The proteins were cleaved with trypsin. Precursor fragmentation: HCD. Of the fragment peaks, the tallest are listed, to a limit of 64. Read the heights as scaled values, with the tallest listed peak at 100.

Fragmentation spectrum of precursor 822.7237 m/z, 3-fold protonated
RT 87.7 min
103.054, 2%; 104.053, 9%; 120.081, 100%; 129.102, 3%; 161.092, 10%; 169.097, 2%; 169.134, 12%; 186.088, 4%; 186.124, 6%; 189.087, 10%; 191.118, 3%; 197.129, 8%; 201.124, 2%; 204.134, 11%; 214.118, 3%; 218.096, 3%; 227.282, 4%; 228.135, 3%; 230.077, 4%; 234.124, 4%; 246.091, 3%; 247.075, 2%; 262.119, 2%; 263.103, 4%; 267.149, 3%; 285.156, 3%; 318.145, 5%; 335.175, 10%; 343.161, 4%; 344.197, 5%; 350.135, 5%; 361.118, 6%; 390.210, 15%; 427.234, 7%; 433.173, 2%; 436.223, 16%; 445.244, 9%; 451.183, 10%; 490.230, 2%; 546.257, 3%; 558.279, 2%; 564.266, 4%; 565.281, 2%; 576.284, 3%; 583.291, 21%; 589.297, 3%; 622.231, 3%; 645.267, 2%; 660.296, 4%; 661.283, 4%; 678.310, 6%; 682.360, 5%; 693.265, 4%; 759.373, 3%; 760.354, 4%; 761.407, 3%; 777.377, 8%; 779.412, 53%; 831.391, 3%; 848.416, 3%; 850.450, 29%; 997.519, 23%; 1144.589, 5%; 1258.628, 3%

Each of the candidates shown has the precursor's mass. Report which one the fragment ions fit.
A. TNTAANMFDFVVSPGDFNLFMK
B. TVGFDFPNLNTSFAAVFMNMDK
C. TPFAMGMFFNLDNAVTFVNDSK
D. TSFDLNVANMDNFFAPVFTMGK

Choose D, TSFDLNVANMDNFFAPVFTMGK. Compare the matched b and y ions: 0 for A, 1 for B, 0 for C and 17 for D.

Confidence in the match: 99%
Annotated peaks: y2 = 204.134, y3 = 335.175, y4 = 436.223, y5 = 583.291, y6 = 682.360, y7 = 779.412, y7(2+) = 390.210, y8 = 850.450, y9 = 997.519, y10 = 1144.589, y11 = 1258.628, b2 = 189.087, b4 = 451.183, b5 = 564.266, b6 = 678.310, b7 = 777.377, b8 = 848.416, y1-18 = 129.102, y2-18 = 186.124, y5-18 = 565.281, y7-18 = 761.407, b3-18 = 318.145, b4-18 = 433.173, b5-18 = 546.257, b6-18 = 660.296, b6-17 = 661.283, b7-18 = 759.373, b7-17 = 760.354, b8-17 = 831.391, a2 = 161.092, internal AP = 169.097, internal PV-28 = 169.134, internal AN = 186.088, internal PV = 197.129, internal NV = 214.118, internal NM-28 = 218.096, internal LN = 228.135, internal DN = 230.077, internal NF-28 = 234.124, internal NM = 246.091, internal MD = 247.075, internal NF = 262.119, internal FD = 263.103, internal NVA = 285.156, internal DLN = 343.161, internal PVF = 344.197, internal SFD = 350.135, internal NMD = 361.118, internal PVFT = 445.244, internal FDLN = 490.230, internal PVFTM = 576.284, Imm-M = 104.053, Imm-F = 120.081